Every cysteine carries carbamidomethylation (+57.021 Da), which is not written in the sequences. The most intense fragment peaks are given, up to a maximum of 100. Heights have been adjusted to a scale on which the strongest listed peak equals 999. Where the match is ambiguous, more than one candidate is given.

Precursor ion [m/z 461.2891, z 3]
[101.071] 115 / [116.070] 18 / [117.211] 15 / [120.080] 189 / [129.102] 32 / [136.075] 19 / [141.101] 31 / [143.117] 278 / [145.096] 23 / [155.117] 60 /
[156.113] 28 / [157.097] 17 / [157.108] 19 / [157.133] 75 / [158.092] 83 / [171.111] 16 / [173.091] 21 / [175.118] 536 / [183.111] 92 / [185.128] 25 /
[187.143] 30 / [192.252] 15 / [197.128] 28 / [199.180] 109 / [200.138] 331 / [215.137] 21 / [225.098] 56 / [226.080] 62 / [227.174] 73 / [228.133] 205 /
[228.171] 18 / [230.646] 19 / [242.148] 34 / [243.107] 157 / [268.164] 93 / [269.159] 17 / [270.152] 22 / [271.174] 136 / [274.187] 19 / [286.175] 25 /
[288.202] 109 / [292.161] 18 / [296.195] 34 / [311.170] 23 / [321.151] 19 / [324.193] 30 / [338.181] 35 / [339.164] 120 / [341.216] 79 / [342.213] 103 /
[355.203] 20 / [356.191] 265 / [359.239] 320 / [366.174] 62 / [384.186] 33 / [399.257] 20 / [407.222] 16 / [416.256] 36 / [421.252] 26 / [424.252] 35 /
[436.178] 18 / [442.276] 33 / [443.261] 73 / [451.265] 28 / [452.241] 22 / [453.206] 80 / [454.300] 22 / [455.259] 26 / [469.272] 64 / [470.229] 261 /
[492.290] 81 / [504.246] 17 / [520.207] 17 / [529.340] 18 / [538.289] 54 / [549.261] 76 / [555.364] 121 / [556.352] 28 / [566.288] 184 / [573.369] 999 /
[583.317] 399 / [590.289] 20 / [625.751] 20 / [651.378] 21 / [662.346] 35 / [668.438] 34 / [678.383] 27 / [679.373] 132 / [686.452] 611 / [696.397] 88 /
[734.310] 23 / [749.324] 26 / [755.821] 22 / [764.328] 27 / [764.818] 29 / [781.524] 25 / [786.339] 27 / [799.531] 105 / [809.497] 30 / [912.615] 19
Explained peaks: 175.118 (y1), 288.202 (y2), 359.239 (y3), 230.646 (y4++), 573.369 (y5), 686.452 (y6), 799.531 (y7), 912.615 (y8), 228.133 (b2), 356.191 (b3), 470.229 (b4), 583.317 (b5), 696.397 (b6), 157.108 (y1-H2O), 158.092 (y1-NH3), 271.174 (y2-NH3), 342.213 (y3-NH3), 442.276 (y4-H2O), 443.261 (y4-NH3), 555.364 (y5-H2O), 668.438 (y6-H2O), 781.524 (y7-H2O), 338.181 (b3-H2O), 339.164 (b3-NH3), 453.206 (b4-NH3), 566.288 (b5-NH3), 678.383 (b6-H2O), 679.373 (b6-NH3), 200.138 (a2), 145.096 (internal-TA-CO), 157.133 (internal-AI-CO), 173.091 (internal-TA), 185.128 (internal-AI), 187.143 (internal-LT-CO), 197.128 (internal-LT-H2O), 199.180 (internal-LL-CO), 215.137 (internal-LT), 227.174 (internal-LL), 242.148 (internal-LQ), 243.107 (internal-QN), 268.164 (internal-LTA-H2O), 286.175 (internal-LTA), 341.216 (internal-NLL), 399.257 (internal-ILTA), 454.300 (internal-NLLI), 469.272 (internal-LQNL), 101.071 (imm(Q))
Candidate peptides:
- NLQNLLILTAIR (very strong)
Molecular formula: C62H112N18O17; Explained intensity: 76%; Backbone bonds with an ion: 10 of 11; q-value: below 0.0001; Protein's organism: Phaeodactylum tricornutum; Observed mass: 1380.845 Da; Order taken from the database: N1-L2

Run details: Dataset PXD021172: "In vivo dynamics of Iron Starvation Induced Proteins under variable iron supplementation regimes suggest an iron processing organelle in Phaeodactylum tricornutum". The sample was prepared from Phaeodactylum tricornutum. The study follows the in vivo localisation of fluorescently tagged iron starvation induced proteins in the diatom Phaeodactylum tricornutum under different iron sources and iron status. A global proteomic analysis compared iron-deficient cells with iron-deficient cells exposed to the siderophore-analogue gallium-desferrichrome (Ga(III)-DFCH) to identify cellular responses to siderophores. Conditions of this sample: material: cells. The enzyme used for digestion was trypsin. Spectra from Q Exactive Plus.